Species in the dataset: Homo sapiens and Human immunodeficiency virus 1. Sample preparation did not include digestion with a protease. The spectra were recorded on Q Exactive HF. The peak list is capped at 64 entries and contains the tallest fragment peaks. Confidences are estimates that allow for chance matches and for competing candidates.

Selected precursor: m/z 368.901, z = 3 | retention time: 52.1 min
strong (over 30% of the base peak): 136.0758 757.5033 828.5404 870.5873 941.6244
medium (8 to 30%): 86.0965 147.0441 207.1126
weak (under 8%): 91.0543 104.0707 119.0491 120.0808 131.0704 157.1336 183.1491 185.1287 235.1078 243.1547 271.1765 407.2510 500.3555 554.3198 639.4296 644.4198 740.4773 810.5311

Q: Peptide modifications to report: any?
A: Nope.

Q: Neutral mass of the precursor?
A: The m/z less the proton mass (1.00728), all multiplied by 3, is 1103.681 Da.

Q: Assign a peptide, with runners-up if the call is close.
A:
#1 YAITRVLRL (secure)

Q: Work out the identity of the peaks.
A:
500.3555,y(4)
757.5033,y(6)
870.5873,y(7)
941.6244,y(8)
235.1078,b(2)
271.1765,y(2)-NH3
639.4296,y(5)-NH3
740.4773,y(6)-NH3
207.1126,a(2)
157.1336,int. AI-CO
185.1287,int. AI
86.0965,immonium L/I
136.0758,immonium Y

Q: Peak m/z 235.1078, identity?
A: Assignment for m/z 235.1078: b(2), i.e. the first 2 residues (YA), charge 1+.

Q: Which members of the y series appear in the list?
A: y4, y6, y7 and y8.